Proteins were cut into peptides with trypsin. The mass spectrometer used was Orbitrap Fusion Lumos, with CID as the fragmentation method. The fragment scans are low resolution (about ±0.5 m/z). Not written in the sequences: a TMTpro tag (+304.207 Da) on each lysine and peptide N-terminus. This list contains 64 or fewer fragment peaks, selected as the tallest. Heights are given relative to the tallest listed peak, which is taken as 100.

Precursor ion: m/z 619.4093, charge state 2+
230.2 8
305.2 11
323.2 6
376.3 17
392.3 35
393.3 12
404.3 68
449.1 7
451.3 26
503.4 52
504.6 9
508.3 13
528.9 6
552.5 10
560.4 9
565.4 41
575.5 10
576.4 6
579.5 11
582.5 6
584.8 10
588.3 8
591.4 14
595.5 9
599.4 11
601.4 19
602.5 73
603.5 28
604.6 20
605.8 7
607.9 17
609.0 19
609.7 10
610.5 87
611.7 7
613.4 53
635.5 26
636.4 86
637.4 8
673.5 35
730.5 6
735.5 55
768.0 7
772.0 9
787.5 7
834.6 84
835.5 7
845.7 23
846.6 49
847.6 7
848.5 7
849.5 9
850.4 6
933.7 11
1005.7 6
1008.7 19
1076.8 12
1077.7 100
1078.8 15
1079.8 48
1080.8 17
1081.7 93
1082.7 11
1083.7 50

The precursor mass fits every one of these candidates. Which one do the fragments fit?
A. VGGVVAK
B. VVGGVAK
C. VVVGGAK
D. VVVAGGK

Candidate D, VVVAGGK. Matches among the b and y ions: 4 for A, 7 for B, 9 for C and 12 for D.

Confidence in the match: 99%
Peak labels: y1 451.3 | y2 508.3 | y3 565.4 | y4 636.4 | y5 735.5 | y6 834.6 | b1 404.3 | b2 503.4 | b3 602.5 | b4 673.5 | b5 730.5 | b6 787.5 | a1 376.3 | p-H2O 2+ 610.5 | b2 13C 504.6 | b3 13C 603.5 | y4 13C 637.4 | y6 13C 835.5